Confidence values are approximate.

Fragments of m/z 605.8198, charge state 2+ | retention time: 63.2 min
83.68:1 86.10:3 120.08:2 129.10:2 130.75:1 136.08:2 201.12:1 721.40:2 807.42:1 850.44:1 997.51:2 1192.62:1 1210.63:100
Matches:
- GRFEGFIQTR, probability 90%
Chemical formula: C54H83N17O15; Precursor error: -0.3 ppm; Cleavages seen: 4 of 9; Source protein: Disintegrin and metalloproteinase domain-containing protein 10 (ADAM10, O14672); Residues: 122-131; Order not shown by the fragments: G1-R2, G5-I7, Q8-R10
Ions assigned:
83.68 1 ?
86.10 3 L/I immonium
120.08 2 F immonium
129.10 2 ?
130.75 1 ?
136.08 2 ?
201.12 1 ?
721.40 2 y6
807.42 1 b7
850.44 1 y7
997.51 2 y8
1192.62 1 ?
1210.63 100 prec

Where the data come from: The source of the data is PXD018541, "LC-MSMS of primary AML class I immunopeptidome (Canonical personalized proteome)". The sample is from Homo sapiens. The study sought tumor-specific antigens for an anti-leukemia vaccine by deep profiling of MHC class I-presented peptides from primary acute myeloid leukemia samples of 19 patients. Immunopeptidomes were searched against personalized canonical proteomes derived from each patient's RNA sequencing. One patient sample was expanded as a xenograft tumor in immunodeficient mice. The sample: material: xenograft tumor from NSG mouse; clinical group: acute myeloid leukemia; extract: MHC class I peptides. Prep note: protease digestion skipped. MS instrument: Q Exactive HF.